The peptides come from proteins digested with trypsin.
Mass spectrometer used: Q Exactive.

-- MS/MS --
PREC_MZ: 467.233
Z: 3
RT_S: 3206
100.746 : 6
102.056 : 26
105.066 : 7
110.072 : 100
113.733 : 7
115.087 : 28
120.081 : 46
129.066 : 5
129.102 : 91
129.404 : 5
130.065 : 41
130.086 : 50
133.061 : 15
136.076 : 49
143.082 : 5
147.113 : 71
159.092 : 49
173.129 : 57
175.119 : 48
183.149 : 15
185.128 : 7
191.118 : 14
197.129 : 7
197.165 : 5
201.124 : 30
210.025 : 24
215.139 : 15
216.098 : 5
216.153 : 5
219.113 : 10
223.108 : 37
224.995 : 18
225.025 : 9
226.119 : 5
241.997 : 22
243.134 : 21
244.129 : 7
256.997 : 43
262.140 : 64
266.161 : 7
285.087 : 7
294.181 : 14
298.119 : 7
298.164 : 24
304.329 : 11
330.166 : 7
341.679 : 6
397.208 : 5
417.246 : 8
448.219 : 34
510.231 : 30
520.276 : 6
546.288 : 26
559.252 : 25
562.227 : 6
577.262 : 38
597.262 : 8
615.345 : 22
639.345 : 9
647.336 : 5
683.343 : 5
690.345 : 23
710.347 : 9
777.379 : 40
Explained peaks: 147.113 [y1], 262.140 [y2], 448.219 [y3], 577.262 [y4], 690.345 [y5], 777.379 [y6], 266.161 [b2], 510.231 [b4], 710.347 [b6], 129.102 [y1-H2O], 130.086 [y1-NH3], 244.129 [y2-H2O], 216.098 [y3-NH3 2+], 559.252 [y4-H2O], 330.166 [internal ELS], 102.056 [immonium E], 110.072 [immonium H], 159.092 [immonium W]
Interpretation: HKDELSLEWDK
Match confidence: 0.99
Runners-up: none close
Modifications: none
Chemical formula: C62H94N16O21
Intensity explained: 47%
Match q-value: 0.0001
Observed mass: 1398.677 Da
Residues the ladder does not order: H1-K2, D3-E4